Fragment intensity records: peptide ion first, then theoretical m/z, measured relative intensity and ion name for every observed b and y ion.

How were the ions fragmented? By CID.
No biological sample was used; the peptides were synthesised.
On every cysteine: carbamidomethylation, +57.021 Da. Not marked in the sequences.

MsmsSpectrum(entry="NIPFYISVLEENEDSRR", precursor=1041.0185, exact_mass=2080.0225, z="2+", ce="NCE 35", masses=[325.187, 331.220, 418.252, 472.255, 533.279, 574.271, 623.805, 635.319, 662.322, 667.321, 748.403, 776.365, 805.394, 835.435, 905.407, 927.455, 934.503, 983.997, 1047.587, 1147.534, 1176.630, 1246.602, 1305.672, 1333.634, 1419.715, 1446.718, 1548.758, 1609.782, 1663.785, 1750.817, 1756.850, 1853.903, 1906.918, 1966.987], heights=[1, 1, 17, 1, 3, 1, 1, 5, 2, 3, 4, 10, 10, 1, 8, 100, 6, 6, 1, 3, 4, 2, 3, 3, 2, 2, 1, 1, 4, 1, 1, 2, 7, 1], annotation=["b3", "y2", "y3", "b4", "y4", "y9++", "y10++", "b5", "y5", "y11++", "b6", "y6", "y13++", "b7", "y7", "y15++", "b8", "y16++", "b9", "y9", "b10", "y10", "b11", "y11", "b12", "y12", "b13", "y13", "b14", "b15", "y14", "y15", "b16", "y16"])

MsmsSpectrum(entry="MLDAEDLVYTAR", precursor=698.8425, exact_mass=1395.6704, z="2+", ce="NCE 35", masses=[245.132, 246.156, 347.204, 360.159, 419.227, 431.196, 510.267, 519.267, 560.238, 576.780, 609.336, 633.322, 675.265, 722.420, 788.349, 837.446, 887.418, 966.489, 1037.526, 1050.481, 1151.529, 1152.553, 1222.566, 1265.637], heights=[9, 7, 23, 13, 1, 8, 100, 1, 17, 3, 48, 7, 15, 17, 24, 44, 58, 32, 16, 22, 7, 58, 2, 3], annotation=["b2", "y2", "y3", "b3", "y7++", "b4", "y4", "y9++", "b5", "y10++", "y5", "y11++", "b6", "y6", "b7", "y7", "b8", "y8", "y9", "b9", "b10", "y10", "b11", "y11"])

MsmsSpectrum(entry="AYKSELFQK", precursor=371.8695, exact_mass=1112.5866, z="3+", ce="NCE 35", masses=[138.089, 147.113, 182.105, 211.624, 225.621, 235.108, 268.166, 275.171, 290.142, 332.687, 346.684, 363.203, 420.219, 422.240, 440.250, 450.235, 484.248, 521.782, 535.324, 579.277, 664.366, 692.361, 751.398, 839.430, 879.493], heights=[1, 4, 1, 9, 1, 15, 12, 6, 11, 52, 17, 6, 2, 78, 100, 2, 2, 97, 15, 23, 2, 7, 7, 1, 1], annotation=["y2++", "y1", "b3++", "y3++", "b4++", "b2", "y4++", "y2", "b5++", "y5++", "b6++", "b3", "b7++", "y3", "y7++", "b4", "b8++", "y8++", "y4", "b5", "y5", "b6", "y6", "b7", "y7"])

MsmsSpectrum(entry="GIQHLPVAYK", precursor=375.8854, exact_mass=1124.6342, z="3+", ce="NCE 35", masses=[147.113, 155.592, 171.113, 218.619, 240.644, 299.171, 310.176, 323.687, 345.713, 381.213, 408.740, 414.242, 436.230, 480.282, 490.272, 549.314, 577.334, 646.367, 690.419, 745.436, 816.473, 827.477], heights=[7, 1, 100, 1, 1, 5, 27, 2, 13, 64, 7, 28, 17, 54, 3, 36, 56, 1, 9, 2, 1, 1], annotation=["y1", "y2++", "b2", "b4++", "y4++", "b3", "y2", "b6++", "y6++", "y3", "b8++", "y7++", "b4", "y4", "b9++", "b5", "y5", "b6", "y6", "b7", "b8", "y7"])

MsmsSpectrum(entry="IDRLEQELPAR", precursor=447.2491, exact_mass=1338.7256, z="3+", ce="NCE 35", masses=[172.108, 175.119, 193.113, 228.650, 229.118, 246.156, 249.655, 293.171, 314.177, 343.209, 357.201, 378.206, 385.219, 421.722, 442.727, 456.293, 478.264, 498.303, 499.269, 547.796, 556.315, 583.314, 585.336, 613.828, 627.346, 713.394, 755.405, 884.447, 997.531], heights=[5, 4, 1, 7, 3, 3, 1, 1, 3, 100, 7, 13, 2, 2, 1, 18, 1, 3, 48, 4, 9, 1, 16, 17, 10, 2, 3, 13, 2], annotation=["y3++", "y1", "b3++", "y4++", "b2", "y2", "b4++", "y5++", "b5++", "y3", "y6++", "b6++", "b3", "y7++", "b7++", "y4", "y8++", "b4", "b8++", "b9++", "y9++", "b10++", "y5", "y10++", "b5", "y6", "b6", "b7", "b8"])

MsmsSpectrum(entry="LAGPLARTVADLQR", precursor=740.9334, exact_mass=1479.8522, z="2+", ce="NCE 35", masses=[242.150, 303.178, 339.203, 340.216, 390.740, 416.262, 440.274, 452.287, 475.793, 515.294, 523.324, 531.289, 533.306, 571.836, 602.326, 620.362, 648.873, 679.425, 684.391, 701.394, 780.473, 802.442, 879.541, 950.578, 958.543, 1029.580, 1065.605, 1142.664, 1178.689, 1239.717, 1306.748, 1367.775], heights=[1, 2, 1, 3, 1, 57, 1, 1, 1, 1, 2, 4, 2, 1, 5, 4, 4, 4, 5, 5, 1, 9, 3, 4, 1, 1, 100, 7, 5, 1, 11, 1], annotation=["b3", "y2", "b4", "b7++", "b8++", "y3", "b9++", "b5", "b10++", "y9++", "b6", "y4", "b11++", "y10++", "y5", "y11++", "y12++", "b7", "y13++", "y6", "b8", "y7", "b9", "b10", "y8", "y9", "b11", "y10", "b12", "y11", "b13", "y13"])

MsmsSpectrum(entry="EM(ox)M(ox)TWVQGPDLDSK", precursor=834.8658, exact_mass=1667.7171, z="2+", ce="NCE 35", masses=[234.145, 277.085, 349.172, 366.182, 424.121, 462.256, 525.168, 577.283, 623.309, 674.336, 696.827, 711.248, 731.357, 770.345, 810.316, 859.416, 938.375, 958.484, 995.396, 1092.449, 1144.563, 1207.476, 1245.611, 1320.560, 1392.646, 1435.587, 1522.619, 1539.682], heights=[1, 1, 8, 1, 2, 7, 3, 8, 3, 18, 4, 8, 100, 20, 21, 37, 14, 55, 7, 2, 14, 4, 5, 6, 3, 7, 5, 1], annotation=["y2", "b2", "y3", "y7++", "b3", "y4", "b4", "y5", "y11++", "y6", "y12++", "b5", "y7", "y13++", "b6", "y8", "b7", "y9", "b8", "b9", "y10", "b10", "y11", "b11", "y12", "b12", "b13", "y13"])

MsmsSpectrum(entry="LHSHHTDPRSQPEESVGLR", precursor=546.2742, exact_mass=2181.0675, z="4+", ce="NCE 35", masses=[159.085, 173.116, 175.119, 238.124, 238.454, 251.150, 266.166, 288.203, 306.654, 309.147, 338.182, 345.224, 357.178, 361.181, 390.192, 395.209, 414.691, 432.878, 444.293, 452.241, 463.217, 465.229, 475.241, 490.583, 507.764, 508.243, 524.266, 531.325, 541.268, 569.952, 580.268, 612.300, 613.291, 615.638, 629.331, 632.298, 644.649, 648.813, 660.367, 677.857, 690.335, 697.340, 713.348, 735.371, 761.861, 785.895, 789.410, 826.382, 828.375, 854.424, 869.898, 886.463, 919.432, 925.427, 947.943, 966.470, 1004.485, 1014.521, 1101.553, 1168.561, 1296.619], heights=[2, 1, 4, 1, 1, 21, 2, 2, 5, 1, 2, 26, 3, 1, 2, 1, 52, 4, 25, 6, 3, 5, 6, 4, 3, 41, 17, 30, 1, 15, 7, 3, 2, 7, 2, 6, 30, 10, 30, 100, 9, 6, 3, 8, 9, 10, 2, 6, 9, 5, 5, 2, 1, 1, 1, 1, 1, 1, 1, 1, 1], annotation=["b4+++", "y3++", "y1", "b4++", "b6+++", "b2", "y5++", "y2", "b5++", "b8+++", "b3", "y3", "b6++", "b9+++", "b10+++", "y7++", "b7++", "b11+++", "y4", "y12+++", "b8++", "b12+++", "b4", "y13+++", "y9++", "b13+++", "y14+++", "y5", "b9++", "y15+++", "b15+++", "b5", "b16+++", "y16+++", "y11++", "b17+++", "y17+++", "b11++", "y6", "y12++", "y18+++", "b12++", "b6", "y13++", "b13++", "y14++", "y7", "b14++", "b7", "y15++", "b15++", "y8", "b16++", "b8", "b17++", "y17++", "b18++", "y9", "y10", "b10", "b11"])

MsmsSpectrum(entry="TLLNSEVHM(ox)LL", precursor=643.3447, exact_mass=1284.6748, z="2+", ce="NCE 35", masses=[215.139, 245.186, 328.223, 379.199, 392.221, 422.715, 442.266, 479.737, 521.255, 529.280, 529.298, 536.279, 577.797, 592.821, 628.349, 658.341, 757.391, 757.409, 844.423, 894.468, 958.466, 1041.503, 1071.550, 1154.587, 1184.634], heights=[17, 3, 12, 1, 3, 1, 8, 2, 39, 32, 32, 53, 100, 4, 31, 3, 15, 15, 24, 4, 38, 7, 27, 4, 1], annotation=["b2", "y2", "b3", "y6++", "y3", "y7++", "b4", "y8++", "b9++", "y4", "b5", "y9++", "b10++", "y10++", "y5", "b6", "y6", "b7", "y7", "b8", "y8", "b9", "y9", "b10", "y10"])

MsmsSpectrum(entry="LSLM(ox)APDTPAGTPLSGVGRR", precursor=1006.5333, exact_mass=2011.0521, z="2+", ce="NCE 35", masses=[314.207, 331.220, 388.242, 461.243, 487.310, 500.288, 532.280, 544.331, 629.333, 631.363, 634.857, 692.371, 740.897, 744.360, 744.448, 776.416, 841.500, 845.407, 906.475, 919.477, 942.460, 942.548, 949.991, 1070.519, 1070.607, 1167.659, 1171.566, 1268.619, 1268.707, 1381.703, 1383.734, 1468.735, 1480.787, 1525.757, 1624.825, 1698.859, 1837.948], heights=[2, 1, 3, 2, 1, 1, 8, 4, 2, 3, 100, 4, 4, 13, 13, 6, 7, 3, 2, 1, 12, 12, 8, 1, 1, 5, 1, 37, 37, 1, 1, 1, 1, 1, 2, 1, 1], annotation=["b3", "y2", "y3", "b4", "y4", "y10++", "b5", "y5", "b6", "y6", "y13++", "y14++", "y15++", "b7", "y7", "y16++", "y8", "b8", "y18++", "b19++", "b9", "y9", "y19++", "b11", "y11", "y12", "b12", "b13", "y13", "b14", "y14", "b15", "y15", "b16", "b17", "y17", "b19"])

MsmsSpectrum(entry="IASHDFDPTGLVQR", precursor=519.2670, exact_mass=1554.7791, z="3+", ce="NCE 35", masses=[152.092, 175.119, 185.128, 201.627, 258.169, 262.627, 272.160, 286.679, 303.178, 336.161, 337.203, 402.246, 409.219, 443.243, 515.330, 516.777, 524.246, 572.352, 574.291, 577.777, 627.312, 642.820, 671.315, 673.399, 686.336, 691.341, 721.855, 770.452, 786.342, 883.394, 885.479, 984.442, 1032.547, 1041.464, 1147.574, 1154.548, 1253.616], heights=[1, 5, 6, 1, 3, 1, 2, 7, 27, 1, 2, 85, 4, 4, 4, 1, 5, 75, 3, 39, 15, 1, 7, 20, 10, 9, 5, 14, 100, 1, 1, 5, 1, 6, 1, 2, 1], annotation=["y2++", "y1", "b2", "y3++", "y4++", "b5++", "b3", "y5++", "y2", "b6++", "y6++", "y3", "b4", "y8++", "y4", "y9++", "b5", "y5", "y10++", "b11++", "b12++", "y11++", "b6", "y6", "y12++", "b13++", "y13++", "y7", "b7", "b8", "y8", "b9", "y9", "b10", "y10", "b11", "b12"])

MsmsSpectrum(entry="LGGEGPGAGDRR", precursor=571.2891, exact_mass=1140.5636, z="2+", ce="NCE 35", masses=[171.113, 175.119, 228.134, 316.167, 331.220, 357.177, 364.694, 393.204, 414.198, 446.247, 457.726, 484.233, 486.236, 503.268, 511.251, 514.747, 568.273, 631.327, 639.310, 696.331, 728.380, 785.401, 811.358, 914.444, 967.459, 971.465, 1028.487], heights=[2, 16, 3, 4, 61, 6, 13, 100, 3, 1, 8, 5, 34, 3, 3, 13, 1, 2, 9, 2, 3, 4, 48, 1, 13, 1, 1], annotation=["b2", "y1", "b3", "y6++", "y2", "b4", "y7++", "y8++", "b5", "y3", "y9++", "b11++", "y10++", "y4", "b6", "y11++", "b7", "y6", "b8", "b9", "y7", "y8", "b10", "y9", "b11", "y10", "y11"])

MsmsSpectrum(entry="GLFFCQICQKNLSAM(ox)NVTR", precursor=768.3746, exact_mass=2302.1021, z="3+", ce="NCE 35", masses=[245.143, 276.167, 318.181, 354.179, 375.235, 397.695, 454.237, 465.250, 489.278, 511.258, 575.306, 625.280, 636.313, 639.335, 698.829, 707.350, 719.350, 755.371, 775.893, 794.383, 798.887, 834.405, 839.922, 866.423, 907.467, 907.923, 919.937, 964.944, 993.471, 1021.510, 1026.454, 1065.002, 1123.548, 1149.604, 1154.512, 1277.663, 1282.607, 1396.650, 1509.734, 1596.766], heights=[2, 7, 5, 2, 2, 2, 6, 4, 7, 1, 10, 8, 14, 6, 31, 36, 22, 99, 1, 100, 10, 5, 10, 15, 18, 18, 16, 5, 22, 8, 4, 12, 1, 1, 6, 1, 1, 1, 1, 1], annotation=["y4++", "y2", "b3", "y6++", "y3", "y7++", "y8++", "b4", "y4", "y9++", "y10++", "b5", "y5", "y11++", "b11++", "y6", "y12++", "b12++", "y13++", "y7", "b13++", "b14++", "y14++", "b7", "y8", "b15++", "y15++", "b16++", "y16++", "y9", "b8", "b18++", "y18++", "y10", "b9", "y11", "b10", "b11", "b12", "b13"])

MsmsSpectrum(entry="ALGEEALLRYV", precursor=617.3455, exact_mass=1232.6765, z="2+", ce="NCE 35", masses=[185.128, 242.150, 281.150, 332.213, 371.193, 432.253, 437.251, 477.274, 496.774, 500.235, 525.285, 550.335, 558.806, 571.272, 581.827, 663.419, 684.356, 734.456, 797.440, 863.499, 953.541, 992.541, 1049.563, 1116.605], heights=[1, 1, 18, 1, 2, 1, 15, 24, 1, 8, 1, 15, 100, 5, 2, 4, 7, 4, 9, 4, 39, 1, 5, 3], annotation=["b2", "b3", "y2", "y5++", "b4", "y7++", "y3", "b9++", "y8++", "b5", "y9++", "y4", "b10++", "b6", "y10++", "y5", "b7", "y6", "b8", "y7", "b9", "y8", "y9", "b10"])